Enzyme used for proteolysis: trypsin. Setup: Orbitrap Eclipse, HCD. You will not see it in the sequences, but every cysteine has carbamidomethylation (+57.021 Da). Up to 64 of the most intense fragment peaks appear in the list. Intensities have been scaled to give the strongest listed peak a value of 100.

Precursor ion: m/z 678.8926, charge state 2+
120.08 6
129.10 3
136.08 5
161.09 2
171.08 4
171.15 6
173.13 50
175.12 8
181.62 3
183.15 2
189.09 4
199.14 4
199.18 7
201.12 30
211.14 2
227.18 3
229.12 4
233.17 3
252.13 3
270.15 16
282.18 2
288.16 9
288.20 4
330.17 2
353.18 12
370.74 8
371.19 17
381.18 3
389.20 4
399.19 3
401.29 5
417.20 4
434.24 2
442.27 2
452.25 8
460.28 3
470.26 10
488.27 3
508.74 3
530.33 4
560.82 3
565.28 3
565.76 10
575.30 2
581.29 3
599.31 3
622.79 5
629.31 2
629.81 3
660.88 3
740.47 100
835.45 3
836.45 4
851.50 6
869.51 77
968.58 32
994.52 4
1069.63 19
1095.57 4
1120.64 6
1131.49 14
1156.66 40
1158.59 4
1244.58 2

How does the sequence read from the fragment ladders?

The precursor's neutral mass is 1355.771 Da, given m/z 678.8926 and charge 2+.

y series (read from the C-terminus; start 19.018, water plus a proton):
y1 175.12: +156.10 = R
y2 288.20: +113.08 = L/I
y3 401.29: +113.09 = L/I
y4 530.33: +129.04 = E
y6 740.47: +210.14 = possibly L/I + P
y7 869.51: +129.04 = E
y8 968.58: +99.07 = V
y9 1069.63: +101.05 = T
y10 1156.66: +87.03 = S
Intact peptide (MH+) less the final y ion: 200.12 = possibly L/I + S, or T + V

b fragments, read from the N-terminus, starting with one proton (1.007):
b2 201.12: +200.11 = possibly L/I + S, or T + V
b3 288.16: +87.04 = S
b4 389.20: +101.04 = T
b5 488.27: +99.07 = V

Partial sequence: {200.11}STVE{210.14}ELLR. L is written for L/I.

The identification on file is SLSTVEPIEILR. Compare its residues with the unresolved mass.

200.11 = SL (calculated 200.116)
210.14 = PI (calculated 210.137)
Its calculated mass is 1355.766 Da, and the precursor gives 1355.771.

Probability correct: 99%
Matched peaks: y(1) (175.12); y(2) (288.20); y(3) (401.29); y(4) (530.33); y(6) (740.47); y(6)^2 (370.74); y(7) (869.51); y(8) (968.58); y(9) (1069.63); y(10) (1156.66); b(2) (201.12); b(3) (288.16); b(4) (389.20); b(5) (488.27); y(7)-H2O (851.50); b(3)-H2O (270.15); b(4)-H2O (371.19); b(5)-H2O (470.26); b(6)-H2O (599.31); a(2) (173.13); a(5) (460.28); int. ST-CO (161.09); int. ST-H2O (171.08); int. PI-CO (183.15); int. ST (189.09); int. IL-CO (199.18); int. PI (211.14); int. IL (227.18); int. VE (229.12); int. TVE (330.17); int. STVE (417.20)